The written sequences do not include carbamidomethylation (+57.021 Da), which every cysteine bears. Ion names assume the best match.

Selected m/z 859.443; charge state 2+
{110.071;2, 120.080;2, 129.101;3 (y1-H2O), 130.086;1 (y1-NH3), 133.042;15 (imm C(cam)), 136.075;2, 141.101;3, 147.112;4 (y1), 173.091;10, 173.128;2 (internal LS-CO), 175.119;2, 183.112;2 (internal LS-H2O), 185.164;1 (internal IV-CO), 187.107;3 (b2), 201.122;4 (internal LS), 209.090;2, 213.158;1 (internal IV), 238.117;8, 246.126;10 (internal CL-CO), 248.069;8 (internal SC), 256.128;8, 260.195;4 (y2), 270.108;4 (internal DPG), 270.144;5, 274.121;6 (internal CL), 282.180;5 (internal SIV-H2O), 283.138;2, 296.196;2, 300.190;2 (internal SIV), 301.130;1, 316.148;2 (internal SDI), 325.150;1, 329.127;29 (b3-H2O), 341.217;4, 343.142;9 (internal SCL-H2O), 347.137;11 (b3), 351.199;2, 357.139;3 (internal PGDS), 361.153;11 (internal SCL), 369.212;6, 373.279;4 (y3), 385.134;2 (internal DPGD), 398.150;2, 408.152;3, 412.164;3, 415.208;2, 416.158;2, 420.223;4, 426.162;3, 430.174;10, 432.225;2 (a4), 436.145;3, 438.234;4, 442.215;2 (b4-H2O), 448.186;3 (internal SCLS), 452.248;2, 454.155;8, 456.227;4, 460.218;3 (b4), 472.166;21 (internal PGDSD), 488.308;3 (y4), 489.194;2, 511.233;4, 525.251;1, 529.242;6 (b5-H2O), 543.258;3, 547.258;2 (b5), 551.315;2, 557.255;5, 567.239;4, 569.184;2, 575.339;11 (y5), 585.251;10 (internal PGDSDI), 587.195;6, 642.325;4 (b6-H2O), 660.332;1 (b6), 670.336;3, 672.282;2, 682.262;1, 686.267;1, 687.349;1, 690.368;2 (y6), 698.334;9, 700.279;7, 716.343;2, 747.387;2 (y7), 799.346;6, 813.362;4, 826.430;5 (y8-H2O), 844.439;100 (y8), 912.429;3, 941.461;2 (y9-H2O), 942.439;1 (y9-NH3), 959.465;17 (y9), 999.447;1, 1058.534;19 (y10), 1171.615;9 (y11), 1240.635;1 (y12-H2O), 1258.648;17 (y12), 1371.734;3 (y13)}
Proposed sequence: VSCLSIVDPGDSDIIK
Probability correct: 0.90
Elemental formula: C73H124N18O27S; Backbone bonds with an ion: 14 of 15; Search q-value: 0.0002; Order not shown by the fragments: V1-S2

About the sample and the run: Species of origin: Arabidopsis thaliana. Recorded for this sample: genotype: PRR9:PRR9-GFP transgenic; material: seedlings; treatment: blue light 40 µmol m-2 s-1; time: 5 h blue light from ZT0 (ZT5); medium: MS medium with 3% sucrose; extract: GFP-Trap immunoprecipitation of PRR9-GFP, on-bead trypsin digest. Cleaved with trypsin. Fragment spectra were generated by HCD and measured on Orbitrap Fusion Lumos.